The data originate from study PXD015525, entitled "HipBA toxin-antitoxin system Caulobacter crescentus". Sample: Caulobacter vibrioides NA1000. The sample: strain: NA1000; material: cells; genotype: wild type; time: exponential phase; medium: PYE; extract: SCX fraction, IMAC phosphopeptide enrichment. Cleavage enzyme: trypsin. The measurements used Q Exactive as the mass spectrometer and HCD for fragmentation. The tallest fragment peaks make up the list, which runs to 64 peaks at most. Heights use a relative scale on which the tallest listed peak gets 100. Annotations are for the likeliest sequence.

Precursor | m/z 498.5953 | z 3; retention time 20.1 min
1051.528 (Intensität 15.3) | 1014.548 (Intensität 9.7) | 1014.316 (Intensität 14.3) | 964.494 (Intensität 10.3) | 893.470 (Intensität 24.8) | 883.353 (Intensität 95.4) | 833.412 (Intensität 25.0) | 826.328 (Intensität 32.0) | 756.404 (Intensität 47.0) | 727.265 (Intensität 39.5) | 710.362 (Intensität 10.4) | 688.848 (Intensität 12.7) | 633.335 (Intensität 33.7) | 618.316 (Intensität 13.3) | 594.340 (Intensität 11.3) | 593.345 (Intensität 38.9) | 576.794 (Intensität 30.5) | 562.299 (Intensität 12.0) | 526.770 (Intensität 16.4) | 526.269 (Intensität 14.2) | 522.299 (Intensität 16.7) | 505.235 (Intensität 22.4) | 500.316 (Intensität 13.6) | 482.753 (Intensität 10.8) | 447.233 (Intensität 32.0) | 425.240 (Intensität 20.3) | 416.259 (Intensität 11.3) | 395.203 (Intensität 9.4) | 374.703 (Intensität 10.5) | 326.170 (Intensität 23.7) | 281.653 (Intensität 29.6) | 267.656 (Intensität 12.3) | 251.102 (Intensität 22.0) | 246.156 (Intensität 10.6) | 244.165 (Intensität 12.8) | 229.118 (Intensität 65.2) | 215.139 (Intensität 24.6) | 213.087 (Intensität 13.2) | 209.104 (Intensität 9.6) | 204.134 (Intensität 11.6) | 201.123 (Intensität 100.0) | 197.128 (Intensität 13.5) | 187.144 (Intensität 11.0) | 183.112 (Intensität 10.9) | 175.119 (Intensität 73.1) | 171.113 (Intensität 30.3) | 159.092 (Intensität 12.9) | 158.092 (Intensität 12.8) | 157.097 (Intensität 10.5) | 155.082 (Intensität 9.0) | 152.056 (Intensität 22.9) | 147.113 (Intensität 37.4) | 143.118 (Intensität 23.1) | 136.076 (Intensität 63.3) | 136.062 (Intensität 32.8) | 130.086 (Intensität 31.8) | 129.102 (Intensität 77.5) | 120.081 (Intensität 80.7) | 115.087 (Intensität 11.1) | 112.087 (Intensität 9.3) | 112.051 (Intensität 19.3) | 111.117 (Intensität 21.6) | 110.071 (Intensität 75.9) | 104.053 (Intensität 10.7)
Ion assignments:
175.12  y1 +R
522.30  y4 +AIY
593.35  y5 +A
756.40  y6 +Y
893.47  y7 +H
447.23  y7^2+
964.49  y8 +A
482.75  y8^2+
1051.53  y9 +S
526.27  y9^2+
576.79  y10^2+ +T
633.34  y11^2+ +I
229.12  b2 +VE
158.09  y1-NH3
688.85  y12-H2O^2+
425.24  b4-H2O
201.12  a2
187.14  internal-IT-CO
197.13  internal-IT-H2O
209.10  internal-AH
215.14  internal-IT
110.07  immonium H
112.09  immonium R-NH3
136.08  immonium Y
526.77  y9^2+ isotope
First choice: VEITSAHYAAIYR 0.99
Modified residues: none
Molecular formula: C68H104N18O20
Intensity explained: 46%
Bond coverage: 9 of 12
From protein: Alpha-1,2-mannosidase (CCNA_00610, A0A0H3C5V0)
Measured neutral mass: 1492.764 Da
Residues the ladder does not order: V1-E2, A10-Y12